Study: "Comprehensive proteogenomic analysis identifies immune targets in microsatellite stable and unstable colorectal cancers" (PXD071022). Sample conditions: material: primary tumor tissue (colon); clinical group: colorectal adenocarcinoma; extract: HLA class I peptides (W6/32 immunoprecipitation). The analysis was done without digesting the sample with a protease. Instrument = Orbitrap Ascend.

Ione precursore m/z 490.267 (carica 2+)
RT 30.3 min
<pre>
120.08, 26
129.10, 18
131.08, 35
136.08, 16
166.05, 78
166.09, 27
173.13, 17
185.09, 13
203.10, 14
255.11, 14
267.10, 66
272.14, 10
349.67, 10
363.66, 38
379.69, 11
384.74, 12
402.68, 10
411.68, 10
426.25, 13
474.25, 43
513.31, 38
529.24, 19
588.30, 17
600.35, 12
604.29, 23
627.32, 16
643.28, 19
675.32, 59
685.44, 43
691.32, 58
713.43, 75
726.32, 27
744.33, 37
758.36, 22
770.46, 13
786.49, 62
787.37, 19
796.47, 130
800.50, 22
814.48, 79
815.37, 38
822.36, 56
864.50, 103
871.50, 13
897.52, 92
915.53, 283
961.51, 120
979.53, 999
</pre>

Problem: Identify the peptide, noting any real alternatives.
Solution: DRLKSLTM(+15.99) (0.99)

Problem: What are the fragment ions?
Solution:
precursor+: 979.53
b7-H2O+: 796.47
y7+: 864.50
b7+: 814.48
y1+: 166.05
b6+: 713.43
y2+: 267.10
a7+: 786.49
a6+: 685.44
b4+: 513.31
y7-CH4SO+: 800.50
b2-NH3+: 255.11
y2-CH4SO+: 203.10
b5+: 600.35
b2+: 272.14

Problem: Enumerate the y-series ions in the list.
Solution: y1, y2 and y7.

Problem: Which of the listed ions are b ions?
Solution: b2, b4, b5, b6 and b7.

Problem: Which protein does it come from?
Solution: Protein zyg-11 homolog A (ZYG11A, Q6WRX3), residues 228 to 235 (not unique: other genes encoding it, 1).